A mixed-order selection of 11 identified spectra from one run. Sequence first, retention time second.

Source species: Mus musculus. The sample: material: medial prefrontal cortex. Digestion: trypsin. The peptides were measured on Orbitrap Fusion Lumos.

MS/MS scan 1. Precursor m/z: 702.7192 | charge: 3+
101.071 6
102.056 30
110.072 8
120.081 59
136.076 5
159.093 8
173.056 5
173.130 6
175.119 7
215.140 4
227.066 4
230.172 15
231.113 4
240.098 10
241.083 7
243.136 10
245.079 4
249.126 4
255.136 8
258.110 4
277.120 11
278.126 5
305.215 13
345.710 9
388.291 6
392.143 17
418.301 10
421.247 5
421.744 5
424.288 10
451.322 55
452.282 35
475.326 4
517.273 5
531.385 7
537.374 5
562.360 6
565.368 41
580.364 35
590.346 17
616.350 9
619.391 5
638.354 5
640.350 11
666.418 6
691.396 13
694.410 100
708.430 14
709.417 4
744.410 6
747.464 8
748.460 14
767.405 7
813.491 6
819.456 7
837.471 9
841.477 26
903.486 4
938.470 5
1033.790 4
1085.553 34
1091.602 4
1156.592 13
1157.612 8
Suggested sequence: [TMTpro]-FIEFEDALEQEK[TMTpro]
Conf.: 99%
Explained peaks: 451.322 = y1 +K[TMTpro] | 580.364 = y2 +E | 708.430 = y3 +Q | 837.471 = y4 +E | 452.282 = b1 +[TMTpro]-F | 565.368 = b2 +I | 694.410 = b3 +E | 841.477 = b4 +F | 1085.553 = b6 +ED | 1156.592 = b7 +A | 562.360 = y2-H2O | 691.396 = y3-NH3 | 345.710 = y3-H2O^2 | 819.456 = y4-H2O | 424.288 = a1 | 537.374 = a2 | 666.418 = a3 | 813.491 = a4 | 215.140 = internal IE-CO | 227.066 = internal ED-H2O | 240.098 = internal EQ-H2O | 243.136 = internal IE | 245.079 = internal ED | 249.126 = internal EF-CO | 258.110 = internal EQ | 277.120 = internal EF | 101.071 = Imm-Q | 102.056 = Imm-E | 120.081 = Imm-F | 305.215 = intact tag
Elution time: 55.2 minutes

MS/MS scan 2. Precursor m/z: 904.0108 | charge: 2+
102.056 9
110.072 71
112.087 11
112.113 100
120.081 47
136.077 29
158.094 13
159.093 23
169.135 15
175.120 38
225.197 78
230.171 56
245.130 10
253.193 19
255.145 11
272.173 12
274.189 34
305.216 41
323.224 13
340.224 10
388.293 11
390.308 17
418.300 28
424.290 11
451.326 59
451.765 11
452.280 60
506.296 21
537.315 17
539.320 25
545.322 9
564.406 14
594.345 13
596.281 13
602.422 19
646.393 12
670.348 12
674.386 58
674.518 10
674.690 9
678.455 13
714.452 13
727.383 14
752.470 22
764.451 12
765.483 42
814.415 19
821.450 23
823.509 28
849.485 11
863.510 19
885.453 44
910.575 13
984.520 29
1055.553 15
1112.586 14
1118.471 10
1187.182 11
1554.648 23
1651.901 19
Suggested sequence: [TMTpro]-FSMGSAVAGMLK[TMTpro]
Conf.: 99%
Explained peaks: 451.326 = y1 +K[TMTpro] | 564.406 = y2 +L | 752.470 = y4 +GM | 823.509 = y5 +A | 452.280 = b1 +[TMTpro]-F | 539.320 = b2 +S | 727.383 = b4 +MG | 814.415 = b5 +S | 885.453 = b6 +A | 984.520 = b7 +V | 1055.553 = b8 +A | 1112.586 = b9 +G | 424.290 = a1 | 120.081 = Imm-F | 305.216 = intact tag
Elution time: 52.0 minutes

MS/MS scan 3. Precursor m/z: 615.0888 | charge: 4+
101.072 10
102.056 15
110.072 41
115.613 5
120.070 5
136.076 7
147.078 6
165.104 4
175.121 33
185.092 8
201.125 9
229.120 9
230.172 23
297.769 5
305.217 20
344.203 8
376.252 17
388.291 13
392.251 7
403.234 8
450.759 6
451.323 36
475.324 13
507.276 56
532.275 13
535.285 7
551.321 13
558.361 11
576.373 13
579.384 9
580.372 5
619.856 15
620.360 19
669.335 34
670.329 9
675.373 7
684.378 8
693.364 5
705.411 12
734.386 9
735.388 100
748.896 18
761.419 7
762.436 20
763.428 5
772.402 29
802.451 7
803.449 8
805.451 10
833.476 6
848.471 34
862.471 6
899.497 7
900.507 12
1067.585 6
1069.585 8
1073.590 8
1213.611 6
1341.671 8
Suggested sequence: [TMTpro]-SDIDLLEEHK[TMTpro]HELDR
Conf.: 99%
Explained peaks: 175.121 = y1 +R | 403.234 = y3 +LD | 532.275 = y4 +E | 669.335 = y5 +H | 551.321 = y6^2 +K[TMTpro] | 619.856 = y7^2 +H | 684.378 = y8^2 +E | 748.896 = y9^2 +E | 805.451 = y10^2 +L | 392.251 = b1 +[TMTpro]-S | 507.276 = b2 +D | 620.360 = b3 +I | 735.388 = b4 +D | 848.471 = b5 +L | 675.373 = y8-H2O^2 | 201.125 = internal DI-CO | 229.120 = internal DI | 102.056 = Imm-E | 110.072 = Imm-H | 305.217 = intact tag
Elution time: 33.4 minutes

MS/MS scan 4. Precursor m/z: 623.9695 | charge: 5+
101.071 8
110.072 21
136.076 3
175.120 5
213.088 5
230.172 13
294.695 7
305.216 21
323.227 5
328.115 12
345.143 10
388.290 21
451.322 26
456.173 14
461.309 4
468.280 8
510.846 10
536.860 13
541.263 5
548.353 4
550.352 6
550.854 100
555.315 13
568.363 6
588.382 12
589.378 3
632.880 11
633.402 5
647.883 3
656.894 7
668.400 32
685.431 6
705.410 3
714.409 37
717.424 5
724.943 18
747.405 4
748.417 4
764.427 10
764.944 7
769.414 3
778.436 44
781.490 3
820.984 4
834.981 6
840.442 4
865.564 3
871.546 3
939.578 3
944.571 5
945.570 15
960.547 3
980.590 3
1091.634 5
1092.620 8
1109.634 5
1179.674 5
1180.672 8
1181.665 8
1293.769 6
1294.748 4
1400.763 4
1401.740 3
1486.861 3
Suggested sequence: [TMTpro]-YSLK[TMTpro]PNDQILAEDK[TMTpro]HK[TMTpro]
Conf.: 90%
Explained peaks: 451.322 = y1 +K[TMTpro] | 588.382 = y2 +H | 294.695 = y2^2 | 510.846 = y3^2 +K[TMTpro] | 568.363 = y4^2 +D | 632.880 = y5^2 +E | 724.943 = y7^2 +LA | 781.490 = y8^2 +I | 468.280 = b1 +[TMTpro]-Y | 555.315 = b2 +S | 668.400 = b3 +L | 550.854 = b4^2 +K[TMTpro] | 647.883 = b6-NH3^2 | 705.410 = b7-NH3^2 | 748.417 = internal AEDK[TMTpro] | 101.071 = Imm-Q | 110.072 = Imm-H | 136.076 = Imm-Y | 305.216 = intact tag
Elution time: 33.5 minutes

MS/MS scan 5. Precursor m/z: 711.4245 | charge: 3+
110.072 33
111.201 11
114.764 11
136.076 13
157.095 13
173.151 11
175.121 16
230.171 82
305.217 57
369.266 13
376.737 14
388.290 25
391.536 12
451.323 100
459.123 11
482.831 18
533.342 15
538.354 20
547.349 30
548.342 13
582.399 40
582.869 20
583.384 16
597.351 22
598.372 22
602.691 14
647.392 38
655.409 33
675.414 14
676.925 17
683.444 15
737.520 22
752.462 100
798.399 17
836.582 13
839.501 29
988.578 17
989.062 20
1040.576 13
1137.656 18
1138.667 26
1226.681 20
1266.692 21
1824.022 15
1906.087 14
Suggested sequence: [TMTpro]-K[TMTpro]VQEAESPGFK[TMTpro]
Conf.: 99%
Explained peaks: 451.323 = y1 +K[TMTpro] | 655.409 = y3 +GF | 752.462 = y4 +P | 376.737 = y4^2 | 839.501 = y5 +S | 737.520 = b1 +[TMTpro]-K[TMTpro] | 369.266 = b1^2 | 836.582 = b2 +V | 482.831 = b3^2 +Q | 547.349 = b4^2 +E | 582.869 = b5^2 +A | 647.392 = b6^2 +E | 538.354 = b4-H2O^2 | 305.217 = intact tag
Elution time: 28.2 minutes

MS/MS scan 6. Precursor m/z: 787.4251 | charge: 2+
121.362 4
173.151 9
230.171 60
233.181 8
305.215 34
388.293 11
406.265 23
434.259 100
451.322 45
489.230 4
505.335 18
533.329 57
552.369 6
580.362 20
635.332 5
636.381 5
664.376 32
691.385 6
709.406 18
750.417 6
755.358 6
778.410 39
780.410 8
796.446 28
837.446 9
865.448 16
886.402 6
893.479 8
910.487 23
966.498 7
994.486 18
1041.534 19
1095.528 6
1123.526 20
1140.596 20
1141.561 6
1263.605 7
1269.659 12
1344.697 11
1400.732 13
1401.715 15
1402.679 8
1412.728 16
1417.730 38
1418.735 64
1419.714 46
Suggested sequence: [TMTpro]-EVMNSEEK[TMTpro]
Conf.: 99%
Explained peaks: 451.322 = y1 +K[TMTpro] | 580.362 = y2 +E | 709.406 = y3 +E | 796.446 = y4 +S | 910.487 = y5 +N | 1041.534 = y6 +M | 1140.596 = y7 +V | 434.259 = b1 +[TMTpro]-E | 533.329 = b2 +V | 664.376 = b3 +M | 778.410 = b4 +N | 865.448 = b5 +S | 994.486 = b6 +E | 1123.526 = b7 +E | 691.385 = y3-H2O | 406.265 = a1 | 505.335 = a2 | 636.381 = a3 | 750.417 = a4 | 837.446 = a5 | 966.498 = a6 | 305.215 = intact tag
Elution time: 25.9 minutes

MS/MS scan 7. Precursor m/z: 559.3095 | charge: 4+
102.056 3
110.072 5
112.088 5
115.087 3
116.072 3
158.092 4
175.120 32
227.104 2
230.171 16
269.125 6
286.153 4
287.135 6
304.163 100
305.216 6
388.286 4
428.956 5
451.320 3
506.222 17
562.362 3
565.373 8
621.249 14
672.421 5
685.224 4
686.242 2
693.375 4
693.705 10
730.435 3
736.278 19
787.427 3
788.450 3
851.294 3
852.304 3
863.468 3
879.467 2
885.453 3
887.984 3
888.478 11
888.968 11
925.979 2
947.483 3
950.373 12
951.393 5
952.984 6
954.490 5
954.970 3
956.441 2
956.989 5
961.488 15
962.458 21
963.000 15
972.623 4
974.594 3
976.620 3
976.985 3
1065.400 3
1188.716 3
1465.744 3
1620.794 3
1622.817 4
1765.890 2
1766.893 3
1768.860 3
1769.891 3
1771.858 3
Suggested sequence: [TMTpro]-K[TMTpro]K[TMTpro]DVDDDSDER
Conf.: 99%
Explained peaks: 175.120 = y1 +R | 304.163 = y2 +E | 506.222 = y4 +SD | 621.249 = y5 +D | 736.278 = y6 +D | 950.373 = y8 +VD | 1065.400 = y9 +D | 428.956 = b3^3 +[TMTpro]-K[TMTpro]K[TMTpro]D | 158.092 = y1-NH3 | 286.153 = y2-H2O | 287.135 = y2-NH3 | 102.056 = Imm-E | 112.088 = Imm-R-NH3 | 305.216 = intact tag
Elution time: 21.0 minutes

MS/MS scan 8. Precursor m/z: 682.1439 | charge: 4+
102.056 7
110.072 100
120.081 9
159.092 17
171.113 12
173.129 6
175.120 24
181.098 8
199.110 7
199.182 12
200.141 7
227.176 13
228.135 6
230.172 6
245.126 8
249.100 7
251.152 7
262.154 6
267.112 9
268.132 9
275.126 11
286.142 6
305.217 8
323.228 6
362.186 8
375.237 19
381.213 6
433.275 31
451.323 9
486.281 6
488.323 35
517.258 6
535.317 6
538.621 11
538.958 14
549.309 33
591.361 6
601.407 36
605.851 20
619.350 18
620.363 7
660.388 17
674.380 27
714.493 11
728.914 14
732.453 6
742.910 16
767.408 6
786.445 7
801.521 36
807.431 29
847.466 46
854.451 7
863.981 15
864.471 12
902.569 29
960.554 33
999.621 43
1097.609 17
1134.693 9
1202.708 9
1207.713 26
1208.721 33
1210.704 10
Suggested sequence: [TMTpro]-QWLDLHLHHEIPTSLLILSR
Conf.: 99%
Explained peaks: 175.120 = y1 +R | 262.154 = y2 +S | 375.237 = y3 +L | 488.323 = y4 +I | 601.407 = y5 +L | 714.493 = y6 +L | 801.521 = y7 +S | 902.569 = y8 +T | 999.621 = y9 +P | 433.275 = b1 +[TMTpro]-Q | 619.350 = b2 +W | 847.466 = b4 +LD | 960.554 = b5 +L | 1097.609 = b6 +H | 549.309 = b6^2 | 1210.704 = b7 +L | 605.851 = b7^2 | 674.380 = b8^2 +H | 742.910 = b9^2 +H | 807.431 = b10^2 +E | 538.621 = b10^3 | 863.981 = b11^2 +I | 245.126 = y2-NH3 | 591.361 = a2 | 171.113 = internal PT-CO | 181.098 = internal PT-H2O | 199.110 = internal PT | 199.182 = internal LL-CO | 227.176 = internal LL | 251.152 = internal LH | 268.132 = internal PTS-H2O | 275.126 = internal HH | 286.142 = internal PTS | 102.056 = Imm-E | 110.072 = Imm-H | 159.092 = Imm-W | 305.217 = intact tag | 538.958 = b10^3 M+1
Elution time: 49.0 minutes

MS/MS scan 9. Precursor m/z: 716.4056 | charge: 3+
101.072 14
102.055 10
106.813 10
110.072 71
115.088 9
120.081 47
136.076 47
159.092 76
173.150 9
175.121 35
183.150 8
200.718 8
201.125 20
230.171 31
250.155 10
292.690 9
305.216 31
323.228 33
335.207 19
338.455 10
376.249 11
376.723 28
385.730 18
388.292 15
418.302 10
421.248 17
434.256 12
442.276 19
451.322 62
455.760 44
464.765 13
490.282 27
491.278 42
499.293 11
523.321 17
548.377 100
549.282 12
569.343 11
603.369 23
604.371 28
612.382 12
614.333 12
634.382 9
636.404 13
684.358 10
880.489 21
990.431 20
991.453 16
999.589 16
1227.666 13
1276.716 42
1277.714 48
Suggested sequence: [TMTpro]-HGLGTASALDWWPK[TMTpro]
Conf.: 99%
Explained peaks: 451.322 = y1 +K[TMTpro] | 548.377 = y2 +P | 442.276 = b1 +[TMTpro]-H | 499.293 = b2 +G | 250.155 = b2^2 | 612.382 = b3 +L | 335.207 = b4^2 +G | 385.730 = b5^2 +T | 421.248 = b6^2 +A | 464.765 = b7^2 +S | 1227.666 = b10 +ALD | 614.333 = b10^2 | 376.723 = b5-H2O^2 | 455.760 = b7-H2O^2 | 491.278 = b8-H2O^2 | 110.072 = Imm-H | 159.092 = Imm-W | 305.216 = intact tag
Elution time: 47.2 minutes

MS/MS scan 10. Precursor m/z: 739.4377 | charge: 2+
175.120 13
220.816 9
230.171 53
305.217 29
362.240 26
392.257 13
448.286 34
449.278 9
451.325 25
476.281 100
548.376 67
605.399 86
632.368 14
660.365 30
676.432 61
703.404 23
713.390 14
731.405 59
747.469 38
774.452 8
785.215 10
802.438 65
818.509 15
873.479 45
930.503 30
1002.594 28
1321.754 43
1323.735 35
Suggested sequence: [TMTpro]-GNPSAAAGPK[TMTpro]
Conf.: 99%
Explained peaks: 451.325 = y1 +K[TMTpro] | 548.376 = y2 +P | 605.399 = y3 +G | 676.432 = y4 +A | 747.469 = y5 +A | 818.509 = y6 +A | 1002.594 = y8 +PS | 362.240 = b1 +[TMTpro]-G | 476.281 = b2 +N | 660.365 = b4 +PS | 731.405 = b5 +A | 802.438 = b6 +A | 873.479 = b7 +A | 930.503 = b8 +G | 713.390 = b5-H2O | 448.286 = a2 | 632.368 = a4 | 703.404 = a5 | 305.217 = intact tag
Elution time: 21.9 minutes

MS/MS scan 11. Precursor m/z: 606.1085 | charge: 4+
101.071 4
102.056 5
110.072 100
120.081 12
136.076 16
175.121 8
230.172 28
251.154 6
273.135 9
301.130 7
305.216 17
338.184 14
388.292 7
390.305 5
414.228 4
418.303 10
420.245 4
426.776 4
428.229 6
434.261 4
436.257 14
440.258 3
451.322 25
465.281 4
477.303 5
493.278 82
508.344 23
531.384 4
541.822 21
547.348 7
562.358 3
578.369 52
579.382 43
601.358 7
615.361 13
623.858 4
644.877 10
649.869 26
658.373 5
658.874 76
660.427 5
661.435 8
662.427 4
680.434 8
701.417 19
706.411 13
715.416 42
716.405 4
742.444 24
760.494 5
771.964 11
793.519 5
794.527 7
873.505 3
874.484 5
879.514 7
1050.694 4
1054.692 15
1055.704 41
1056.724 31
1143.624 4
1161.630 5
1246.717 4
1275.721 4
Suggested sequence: [TMTpro]-DK[TMTpro]TEFSIIHYAGK[TMTpro]
Conf.: 99%
Explained peaks: 451.322 = y1 +K[TMTpro] | 508.344 = y2 +G | 579.382 = y3 +A | 742.444 = y4 +Y | 879.514 = y5 +H | 440.258 = y5^2 | 420.245 = b1 +[TMTpro]-D | 426.776 = b2^2 +K[TMTpro] | 477.303 = b3^2 +T | 541.822 = b4^2 +E | 615.361 = b5^2 +F | 658.874 = b6^2 +S | 715.416 = b7^2 +I | 771.964 = b8^2 +I | 562.358 = y3-NH3 | 649.869 = b6-H2O^2 | 706.411 = b7-H2O^2 | 273.135 = internal HY-CO | 301.130 = internal HY | 102.056 = Imm-E | 110.072 = Imm-H | 120.081 = Imm-F | 136.076 = Imm-Y | 305.216 = intact tag
Elution time: 37.6 minutes